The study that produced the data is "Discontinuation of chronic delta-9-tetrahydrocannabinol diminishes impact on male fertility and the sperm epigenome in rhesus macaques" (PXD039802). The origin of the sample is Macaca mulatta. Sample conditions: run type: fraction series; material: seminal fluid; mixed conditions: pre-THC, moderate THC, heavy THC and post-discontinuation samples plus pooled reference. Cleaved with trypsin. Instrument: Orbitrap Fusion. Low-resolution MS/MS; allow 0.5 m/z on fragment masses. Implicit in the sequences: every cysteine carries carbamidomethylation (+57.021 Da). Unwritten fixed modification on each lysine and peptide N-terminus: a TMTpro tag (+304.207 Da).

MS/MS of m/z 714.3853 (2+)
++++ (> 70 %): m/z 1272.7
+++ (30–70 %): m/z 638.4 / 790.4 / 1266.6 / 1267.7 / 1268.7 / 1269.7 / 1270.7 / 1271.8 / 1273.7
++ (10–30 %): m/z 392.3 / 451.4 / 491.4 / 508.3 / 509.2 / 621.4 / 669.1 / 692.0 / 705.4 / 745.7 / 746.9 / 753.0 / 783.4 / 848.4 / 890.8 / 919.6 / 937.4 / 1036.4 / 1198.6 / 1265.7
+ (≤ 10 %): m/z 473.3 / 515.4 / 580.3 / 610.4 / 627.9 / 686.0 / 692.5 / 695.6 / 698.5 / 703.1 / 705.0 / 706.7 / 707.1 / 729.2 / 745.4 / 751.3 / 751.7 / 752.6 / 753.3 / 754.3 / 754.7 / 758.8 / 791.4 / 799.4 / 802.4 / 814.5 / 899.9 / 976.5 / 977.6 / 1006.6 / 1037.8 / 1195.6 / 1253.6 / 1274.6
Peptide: SVFPLASCSR
Conf.: firm
Other possibilities: nothing close
Formula: C56[13C]7H103N15[15N]2O18S
Monoisotopic mass: 1426.7563 Da
Precursor error: -0.2 ppm
Measured neutral mass: 1426.756 Da
Labelled peaks: 790.4 y(7)+; 638.4 b(3)+; 705.4 prec-H2O++; 937.4 y(8)+; 1036.4 y(9)+; 491.4 b(2)+; 919.6 b(6)+; 392.3 b(1)+; 848.4 b(5)+; 509.2 y(4)+; 610.4 a(3)+; 580.3 y(5)+; 1006.6 b(7)+; 1253.6 b(9)+; 473.3 b(2)-H2O+; 791.4 y(7)+ isotope